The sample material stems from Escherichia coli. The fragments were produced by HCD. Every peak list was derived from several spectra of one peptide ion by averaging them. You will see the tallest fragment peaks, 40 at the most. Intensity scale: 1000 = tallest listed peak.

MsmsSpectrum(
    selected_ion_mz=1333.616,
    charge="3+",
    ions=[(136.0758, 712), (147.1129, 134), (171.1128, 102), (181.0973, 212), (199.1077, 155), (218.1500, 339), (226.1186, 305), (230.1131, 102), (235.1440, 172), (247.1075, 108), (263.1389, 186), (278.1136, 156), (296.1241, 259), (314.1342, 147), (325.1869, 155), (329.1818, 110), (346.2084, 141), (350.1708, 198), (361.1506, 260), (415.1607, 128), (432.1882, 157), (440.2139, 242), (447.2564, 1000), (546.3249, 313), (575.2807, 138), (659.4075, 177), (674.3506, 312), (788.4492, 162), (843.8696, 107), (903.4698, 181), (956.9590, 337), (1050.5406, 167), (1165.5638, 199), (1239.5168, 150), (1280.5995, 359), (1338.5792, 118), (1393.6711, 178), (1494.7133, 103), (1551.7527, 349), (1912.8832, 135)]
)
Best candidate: YVSPQVDN(deam)GYDVANYTAIDPTYGTLDDFDELVTQAK
Match probability: 99%
Not ruled out: none in contention
PTMs: deamidation on N8; Formula: C178H260N40O65; Theoretical neutral mass: 3997.8269 Da; Bonds covered: 20 of 35
Ion assignments: 147.1129 is y1 | 218.1500 is y2 | 346.2084 is y3 | 447.2564 is y4 | 546.3249 is y5 | 659.4075 is y6 | 788.4492 is y7 | 903.4698 is y8 | 1050.5406 is y9 | 1165.5638 is y10 | 1280.5995 is y11 | 1393.6711 is y12 | 1551.7527 is y14 | 956.9590 is y17++ | 263.1389 is b2 | 350.1708 is b3 | 575.2807 is b5 | 674.3506 is b6 | 1239.5168 is b11 | 1338.5792 is b12 | 329.1818 is y3-NH3 | 235.1440 is a2 | 171.1128 is int(VA) | 181.0973 is int(PT-H2O) | 199.1077 is int(PT) | 226.1186 is int(PQ) | 230.1131 is int(TQ) | 278.1136 is int(NY) | 296.1241 is int(DPT-H2O) | 314.1342 is int(DPT) | 325.1869 is int(PQV) | 440.2139 is int(PQVD) | 136.0758 is imm Y